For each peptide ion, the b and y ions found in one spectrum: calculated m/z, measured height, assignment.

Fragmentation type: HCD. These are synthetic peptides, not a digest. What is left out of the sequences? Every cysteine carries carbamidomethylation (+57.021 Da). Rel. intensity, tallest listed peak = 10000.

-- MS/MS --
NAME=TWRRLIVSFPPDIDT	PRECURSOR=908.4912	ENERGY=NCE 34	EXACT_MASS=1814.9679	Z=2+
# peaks
120.066; 187 = y1
235.092; 300 = y2
444.235; 212 = b3
506.806; 416 = b8²⁺
560.256; 641 = y5
580.340; 485 = b9²⁺
628.867; 970 = b10²⁺
657.309; 3953 = y6
677.393; 291 = b11²⁺
734.907; 10000 = b12²⁺
848.962; 4604 = b14²⁺
857.967; 2070 = y14²⁺
1159.673; 652 = b9

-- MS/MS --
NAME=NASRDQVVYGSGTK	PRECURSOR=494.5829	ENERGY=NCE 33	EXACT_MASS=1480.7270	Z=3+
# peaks
147.113; 776 = y1
186.087; 934 = b2
248.160; 536 = y2
273.119; 122 = b3
305.182; 875 = y3
306.653; 565 = y6²⁺
336.657; 605 = b6²⁺
356.187; 293 = y7²⁺
386.191; 374 = b7²⁺
392.214; 1245 = y4
449.235; 4236 = y5
544.247; 470 = b5
605.315; 267 = y11²⁺
612.299; 10000 = y6
648.831; 5449 = y12²⁺
672.306; 3125 = b6
684.349; 2649 = y13²⁺
711.367; 3745 = y7
771.374; 3354 = b7
810.436; 426 = y8
870.443; 701 = b8
938.494; 123 = y9

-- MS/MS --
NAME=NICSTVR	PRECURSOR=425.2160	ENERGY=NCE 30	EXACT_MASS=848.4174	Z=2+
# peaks
175.119; 2458 = y1
228.134; 837 = b2
274.187; 261 = y2
311.652; 266 = y5²⁺
375.235; 455 = y3
388.165; 87 = b3
462.267; 2708 = y4
622.298; 10000 = y5
735.382; 245 = y6

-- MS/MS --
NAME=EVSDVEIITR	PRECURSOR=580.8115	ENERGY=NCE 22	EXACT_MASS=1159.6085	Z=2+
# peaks
175.119; 488 = y1
229.118; 3359 = b2
276.167; 2322 = y2
316.150; 345 = b3
316.192; 24 = y5²⁺
365.727; 381 = y6²⁺
389.251; 4495 = y3
423.240; 152 = y7²⁺
431.177; 1163 = b4
466.756; 1443 = y8²⁺
502.335; 3833 = y4
516.290; 320 = y9²⁺
530.246; 761 = b5
631.377; 9819 = y5
659.288; 344 = b6
730.446; 2668 = y6
772.372; 306 = b7
845.473; 1956 = y7
885.456; 137 = b8
932.505; 10000 = y8
986.504; 33 = b9
1031.573; 87 = y9

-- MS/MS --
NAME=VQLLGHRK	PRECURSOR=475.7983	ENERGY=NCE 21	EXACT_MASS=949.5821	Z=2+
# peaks
147.113; 1501 = y1
228.134; 6548 = b2
341.218; 2803 = b3
362.235; 766 = y6²⁺
426.264; 2678 = y7²⁺
497.294; 2996 = y4
610.378; 3579 = y5
723.462; 10000 = y6

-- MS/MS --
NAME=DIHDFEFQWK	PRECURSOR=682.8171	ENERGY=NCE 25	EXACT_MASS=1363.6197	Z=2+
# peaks
147.113; 621 = y1
229.118; 151 = b2
333.192; 1204 = y2
366.177; 2084 = b3
452.695; 59 = b7²⁺
461.251; 268 = y3
481.204; 1024 = b4
516.725; 70 = b8²⁺
568.762; 10000 = y8²⁺
608.319; 695 = y4
609.764; 68 = b9²⁺
625.304; 1865 = y9²⁺
628.273; 416 = b5
737.362; 474 = y5
757.315; 673 = b6
884.430; 1015 = y6
904.384; 367 = b7
999.457; 2462 = y7
1032.442; 870 = b8
1136.516; 579 = y8
1218.521; 313 = b9

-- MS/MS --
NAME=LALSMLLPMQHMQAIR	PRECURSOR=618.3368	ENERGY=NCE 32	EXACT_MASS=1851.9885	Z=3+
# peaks
175.119; 690 = y1
185.128; 3250 = b2
288.203; 147 = y2
298.213; 533 = b3
359.240; 124 = y3
385.245; 173 = b4
442.232; 122 = y7²⁺
487.299; 401 = y4
507.752; 773 = y8²⁺
516.285; 455 = b5
556.279; 10000 = y9²⁺
612.821; 2461 = y10²⁺
618.339; 3113 = y5
629.369; 203 = b6
669.363; 818 = y11²⁺
734.883; 431 = y12²⁺
755.398; 1600 = y6
778.399; 928 = y13²⁺
834.941; 356 = y14²⁺
883.457; 968 = y7
1014.497; 626 = y8
1111.550; 7603 = y9
1224.634; 807 = y10
1337.718; 170 = y11

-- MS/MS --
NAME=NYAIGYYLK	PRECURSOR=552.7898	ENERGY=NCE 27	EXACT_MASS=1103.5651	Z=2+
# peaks
147.113; 544 = y1
260.197; 603 = y2
278.114; 6113 = b2
349.151; 4910 = b3
378.718; 226 = y6²⁺
414.237; 28 = y7²⁺
423.260; 784 = y3
462.235; 253 = b4
495.768; 300 = y8²⁺
519.256; 40 = b5
586.324; 460 = y4
643.345; 5327 = y5
756.429; 5049 = y6
827.466; 10000 = y7
845.383; 29 = b7
958.467; 16 = b8
990.529; 329 = y8

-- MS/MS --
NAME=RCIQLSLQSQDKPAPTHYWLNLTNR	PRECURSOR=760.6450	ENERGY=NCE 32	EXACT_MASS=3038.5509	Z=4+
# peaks
175.119; 922 = y1
279.644; 527 = b4²⁺
289.162; 213 = y2
336.187; 309 = b5²⁺
379.703; 559 = b6²⁺
390.210; 427 = y3
430.223; 403 = b3
500.274; 262 = b8²⁺
503.294; 385 = y4
543.790; 408 = b9²⁺
558.282; 1246 = b4
608.815; 611 = y9²⁺
609.316; 278 = y15³⁺
617.337; 2595 = y5
654.339; 1317 = b17³⁺
671.366; 1840 = b5
707.865; 1632 = y11²⁺
708.693; 665 = b18³⁺
729.380; 320 = b12²⁺
730.421; 3669 = y6
743.383; 782 = y12²⁺
758.398; 2356 = b6
761.394; 10000 = y19³⁺
791.910; 2108 = y13²⁺
855.957; 880 = y14²⁺
871.482; 2386 = b7
912.475; 1650 = b16²⁺
913.471; 1588 = y15²⁺
916.500; 4036 = y7
981.005; 1086 = b17²⁺
999.540; 1299 = b8
1021.016; 931 = y17²⁺
1079.563; 2284 = y8
1085.045; 419 = y18²⁺
1086.572; 507 = b9
1214.631; 556 = b10
1216.622; 430 = y9
1329.658; 785 = b11
1414.723; 457 = y11
1582.812; 392 = y13

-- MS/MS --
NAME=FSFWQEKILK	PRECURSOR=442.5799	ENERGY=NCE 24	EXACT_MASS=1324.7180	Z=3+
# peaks
147.113; 895 = y1
235.108; 1770 = b2
260.197; 492 = y2
373.281; 260 = y3
379.742; 127 = y6²⁺
382.176; 40 = b3
472.782; 2991 = y7²⁺
501.376; 264 = y4
546.316; 6709 = y8²⁺
589.832; 10000 = y9²⁺
630.419; 712 = y5
696.314; 47 = b5
758.477; 1667 = y6
944.556; 1138 = y7
953.452; 43 = b7
1066.536; 122 = b8

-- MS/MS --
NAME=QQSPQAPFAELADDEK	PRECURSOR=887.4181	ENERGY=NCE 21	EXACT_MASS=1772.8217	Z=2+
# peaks
147.113; 283 = y1
257.124; 2450 = b2
276.155; 597 = y2
344.156; 2365 = b3
391.182; 626 = y3
441.209; 477 = b4
506.209; 792 = y4
567.769; 120 = y10²⁺
569.268; 324 = b5
577.246; 1130 = y5
640.305; 1331 = b6
690.330; 1236 = y6
715.844; 5879 = y13²⁺
759.360; 2864 = y14²⁺
819.373; 820 = y7
823.389; 254 = y15²⁺
884.426; 157 = b8
890.410; 748 = y8
955.463; 193 = b9
1037.479; 279 = y9
1084.506; 163 = b10
1134.531; 10000 = y10
1197.590; 193 = b11
1205.568; 2056 = y11
1268.627; 182 = b12
1333.627; 252 = y12
1383.654; 127 = b13
1430.680; 3462 = y13
1498.681; 261 = b14
1517.712; 2158 = y14
1627.724; 109 = b15